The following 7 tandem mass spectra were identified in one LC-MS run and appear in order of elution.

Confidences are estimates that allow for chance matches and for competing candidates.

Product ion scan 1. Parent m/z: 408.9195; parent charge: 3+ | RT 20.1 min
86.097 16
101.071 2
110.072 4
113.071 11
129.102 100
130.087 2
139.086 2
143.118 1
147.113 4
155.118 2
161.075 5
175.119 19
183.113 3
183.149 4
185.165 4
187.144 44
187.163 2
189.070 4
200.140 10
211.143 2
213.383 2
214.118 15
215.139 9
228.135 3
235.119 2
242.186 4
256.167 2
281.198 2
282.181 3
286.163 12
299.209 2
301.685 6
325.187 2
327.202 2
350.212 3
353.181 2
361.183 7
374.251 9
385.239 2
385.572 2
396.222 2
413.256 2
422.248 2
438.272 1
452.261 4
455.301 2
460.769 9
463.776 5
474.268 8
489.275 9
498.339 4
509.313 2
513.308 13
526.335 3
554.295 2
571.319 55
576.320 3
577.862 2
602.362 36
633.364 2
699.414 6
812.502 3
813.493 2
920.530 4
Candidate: AKVNIKPLADR (99%)
Mods: none
Backbone bonds with an ion: 9 of 10
Observed mass: 1223.737 Da
Order not shown by the fragments: A9-D10
Assignments:
y1	175.12
y3	361.18
y4	474.27
y5	571.32
y5++	286.16
y6	699.41
y6++	350.21
y7	812.50
y8++	463.78
y9++	513.31
y10+++	385.24
b2	200.14
b3	299.21
b4	413.26
b5	526.34
y5-NH3	554.30
b2-NH3	183.11
b3-H2O	281.20
b3-NH3	282.18
b4-NH3	396.22
b5-NH3	509.31
a5	498.34
int VNI	327.20
int KVNI	455.30
imm. L/I	86.10

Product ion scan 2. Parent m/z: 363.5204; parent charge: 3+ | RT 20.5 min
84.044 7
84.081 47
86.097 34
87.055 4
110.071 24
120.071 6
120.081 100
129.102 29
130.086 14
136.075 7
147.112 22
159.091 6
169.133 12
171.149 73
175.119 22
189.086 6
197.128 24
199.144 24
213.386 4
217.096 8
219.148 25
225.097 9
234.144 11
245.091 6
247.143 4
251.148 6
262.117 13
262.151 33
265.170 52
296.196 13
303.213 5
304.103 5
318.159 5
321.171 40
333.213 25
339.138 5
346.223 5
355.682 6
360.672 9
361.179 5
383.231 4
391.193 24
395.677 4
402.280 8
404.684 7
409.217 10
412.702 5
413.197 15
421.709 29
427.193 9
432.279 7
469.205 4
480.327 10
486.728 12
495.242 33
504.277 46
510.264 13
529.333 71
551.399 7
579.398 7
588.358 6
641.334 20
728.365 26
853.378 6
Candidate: VFNSHLESR (99%)
Mods: none
Backbone bonds with an ion: 8 of 8
Observed mass: 1087.539 Da
Order not shown by the fragments: none
Assignments:
y1	175.12
y2	262.15
y3	391.19
y4	504.28
y5	641.33
y5++	321.17
y6	728.37
y7++	421.71
y8++	495.24
b2	247.14
y6-H2O++	355.68
y7-H2O++	412.70
y7-NH3++	413.20
y8-NH3++	486.73
a2	219.15
int SH	225.10
int HL	251.15
int FN	262.12
int NSH	339.14
imm. E-H2O	84.04
imm. L/I	86.10
imm. N	87.06
imm. H	110.07
imm. F	120.08
Probable second peptide in the scan: VVPVVSK/2 at m/z 364.24, with y1 147.11, b2 199.14, y2 234.14, b3 296.20, y3 333.21, y4 432.28, y5 529.33

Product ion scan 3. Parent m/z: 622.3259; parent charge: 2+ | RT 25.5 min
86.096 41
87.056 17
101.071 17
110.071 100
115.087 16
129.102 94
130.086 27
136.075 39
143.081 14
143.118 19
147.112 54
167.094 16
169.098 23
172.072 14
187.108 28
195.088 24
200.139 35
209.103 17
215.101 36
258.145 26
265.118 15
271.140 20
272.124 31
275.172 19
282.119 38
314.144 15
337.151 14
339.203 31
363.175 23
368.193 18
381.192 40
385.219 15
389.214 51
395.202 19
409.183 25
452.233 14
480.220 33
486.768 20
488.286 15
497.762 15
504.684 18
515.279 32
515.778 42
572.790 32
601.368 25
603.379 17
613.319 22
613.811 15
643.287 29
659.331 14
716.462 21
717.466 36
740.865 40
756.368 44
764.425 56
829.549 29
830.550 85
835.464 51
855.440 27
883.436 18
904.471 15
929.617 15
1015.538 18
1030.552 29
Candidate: VDGHAYLVNQK (99%)
Mods: none
Backbone bonds with an ion: 10 of 10
Observed mass: 1242.637 Da
Order not shown by the fragments: none
Assignments:
y1	147.11
y2	275.17
y3	389.21
y4	488.29
y5	601.37
y6	764.43
y7	835.46
y8++	486.77
y9++	515.28
y10++	572.79
b2	215.10
b3	272.12
b4	409.18
b5	480.22
b6	643.29
b7	756.37
b8	855.44
y1-H2O	129.10
y1-NH3	130.09
y2-NH3	258.15
a2	187.11
a4	381.19
prec-H2O++	613.32
prec-NH3++	613.81
int GH-CO	167.09
int GH	195.09
int HA	209.10
imm. L/I	86.10
imm. N	87.06
imm. Q	101.07
imm. H	110.07
imm. Y	136.08
Probable second peptide in the scan: AANGVIIINTKK/2 at m/z 621.38, with b2 143.08, b4 314.14, y5 603.38, y6 716.46, y7 829.55

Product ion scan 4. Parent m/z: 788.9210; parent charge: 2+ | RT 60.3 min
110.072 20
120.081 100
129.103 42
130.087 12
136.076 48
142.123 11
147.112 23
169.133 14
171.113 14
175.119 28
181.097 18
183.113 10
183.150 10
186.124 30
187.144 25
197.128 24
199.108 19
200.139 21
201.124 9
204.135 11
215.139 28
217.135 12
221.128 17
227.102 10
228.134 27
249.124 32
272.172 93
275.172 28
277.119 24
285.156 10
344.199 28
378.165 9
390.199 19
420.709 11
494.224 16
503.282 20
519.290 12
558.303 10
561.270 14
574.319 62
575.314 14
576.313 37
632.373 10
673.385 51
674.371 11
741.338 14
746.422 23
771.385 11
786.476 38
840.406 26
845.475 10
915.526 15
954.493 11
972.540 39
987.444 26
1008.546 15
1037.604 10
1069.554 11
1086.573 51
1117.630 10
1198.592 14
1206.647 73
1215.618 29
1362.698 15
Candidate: LTFENGELVAIDGAK (90%)
Mods: none
Backbone bonds with an ion: 12 of 14
Protein: argininosuccinate synthase (SAMN05192540_0694, A0A1H4K0Z5)
Observed mass: 1575.827 Da
Order not shown by the fragments: L1-T2, G13-A14
Assignments:
y1	147.11
y3	275.17
y4	390.20
y5	503.28
y6	574.32
y7	673.39
y8	786.48
y9	915.53
y10	972.54
y11	1086.57
y12	1215.62
y13	1362.70
b2	215.14
y1-H2O	129.10
y1-NH3	130.09
y2-H2O	200.14
y2-NH3	201.12
y11-NH3	1069.55
y12-NH3	1198.59
b2-H2O	197.13
b3-H2O	344.20
a2	187.14
int VA	171.11
int TF-CO	221.13
int TF	249.12
int FE	277.12
int TFE	378.17
imm. F	120.08
Probable second peptide in the scan: LPDTNAEVM(ox)VAPTYVNLSSAVR/3 at m/z 788.40, with y1 175.12, y5 519.29, y6 632.37, b7 741.34, b8 840.41, b9 987.44, y9 1008.55, y11 1206.65

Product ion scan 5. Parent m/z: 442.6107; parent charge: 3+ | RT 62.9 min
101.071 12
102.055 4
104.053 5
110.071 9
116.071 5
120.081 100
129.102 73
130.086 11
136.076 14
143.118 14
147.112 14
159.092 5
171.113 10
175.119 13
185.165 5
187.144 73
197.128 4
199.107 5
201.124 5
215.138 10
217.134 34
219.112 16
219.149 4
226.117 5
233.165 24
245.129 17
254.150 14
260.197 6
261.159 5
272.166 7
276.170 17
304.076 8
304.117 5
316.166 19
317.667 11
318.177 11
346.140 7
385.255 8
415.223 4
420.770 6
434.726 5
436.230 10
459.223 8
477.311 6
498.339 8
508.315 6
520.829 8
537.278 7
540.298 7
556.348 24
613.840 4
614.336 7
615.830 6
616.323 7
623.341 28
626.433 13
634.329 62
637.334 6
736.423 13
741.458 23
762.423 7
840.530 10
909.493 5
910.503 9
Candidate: TIASLVDKILPR (99%)
Mods: none
Backbone bonds with an ion: 9 of 11
Observed mass: 1324.810 Da
Order not shown by the fragments: T1-I2, L10-P11
Assignments:
y1	175.12
y3	385.26
y4	498.34
y5	626.43
y6	741.46
y7	840.53
y7++	420.77
y8++	477.31
y9++	520.83
y10++	556.35
b2	215.14
b2-H2O	197.13
a2	187.14

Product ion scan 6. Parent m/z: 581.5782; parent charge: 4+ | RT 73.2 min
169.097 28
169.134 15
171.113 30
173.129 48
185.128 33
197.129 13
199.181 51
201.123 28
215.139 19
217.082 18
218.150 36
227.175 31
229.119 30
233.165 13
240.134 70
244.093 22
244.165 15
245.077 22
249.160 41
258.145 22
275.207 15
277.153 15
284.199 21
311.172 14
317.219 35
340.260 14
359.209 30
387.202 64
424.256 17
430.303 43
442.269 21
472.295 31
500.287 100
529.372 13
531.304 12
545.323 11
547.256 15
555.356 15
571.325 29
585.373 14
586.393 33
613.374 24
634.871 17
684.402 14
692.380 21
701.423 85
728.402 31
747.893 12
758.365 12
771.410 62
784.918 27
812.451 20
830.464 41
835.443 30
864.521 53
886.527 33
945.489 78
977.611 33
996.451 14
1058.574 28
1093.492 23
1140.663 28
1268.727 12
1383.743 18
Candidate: VALITGVTGQDGAYLSEFLLKK (99%)
Mods: none
Backbone bonds with an ion: 11 of 21
Protein: GDP-mannose 4,6-dehydratase (gmd, A0A1H4MB17)
Observed mass: 2322.284 Da
Order not shown by the fragments: V1-A2, I4-G6, G9-Q10, G12-A13, S16-L20
Assignments:
y2	275.21
y7	864.52
y8	977.61
y9	1140.66
y11	1268.73
y11++	634.87
y12	1383.74
y12++	692.38
y14++	784.92
y15++	835.44
b2	171.11
b3	284.20
b6	555.36
y7-NH3++	424.26
y13-NH3++	747.89

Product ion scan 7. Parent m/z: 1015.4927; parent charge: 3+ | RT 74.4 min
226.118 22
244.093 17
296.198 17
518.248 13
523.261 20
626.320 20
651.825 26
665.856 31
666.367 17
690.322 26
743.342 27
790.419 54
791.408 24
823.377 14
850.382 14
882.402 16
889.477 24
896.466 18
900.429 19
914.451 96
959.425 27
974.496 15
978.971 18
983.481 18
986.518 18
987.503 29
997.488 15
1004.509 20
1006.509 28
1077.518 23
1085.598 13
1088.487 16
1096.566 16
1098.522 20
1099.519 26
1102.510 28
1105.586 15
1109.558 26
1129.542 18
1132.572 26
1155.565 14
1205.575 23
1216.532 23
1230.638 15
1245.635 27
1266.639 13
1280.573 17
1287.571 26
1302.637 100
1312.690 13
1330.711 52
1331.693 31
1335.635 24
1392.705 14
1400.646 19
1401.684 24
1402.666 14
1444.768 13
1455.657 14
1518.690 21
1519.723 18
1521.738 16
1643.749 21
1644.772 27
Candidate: RNFLSTAVDQLGVGGEIAQETDGYAYNR (90%)
Mods: none
Backbone bonds with an ion: 12 of 27
Observed mass: 3043.456 Da
Order not shown by the fragments: R1-A7, G12-V13, G14-E16, Q19-E20, T21-D22, G23-Y24, A25-R28
Assignments:
y4	523.26
y6	743.34
y8	959.43
y10	1216.53
y11	1287.57
y12	1400.65
y15	1643.75
y17++	900.43
b7	790.42
b8	889.48
b9	1004.51
b10	1132.57
b11	1245.64
y23-NH3++	1205.58
b9-H2O	986.52
b9-NH3	987.50
int GGE	244.09

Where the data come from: The sample is from Maribacter sp. MAR_2009_72. Conditions of this sample: strain: MAR_2009_72 (DSM 29384); material: cells; medium: HaHa_100V with 0.3 g/L casamino acids; treatment: galactose; dose: 2 g/L; time: harvest at OD600 0.25. The peptides result from digestion with trypsin. Instrument: Q Exactive HF; fragmentation: HCD.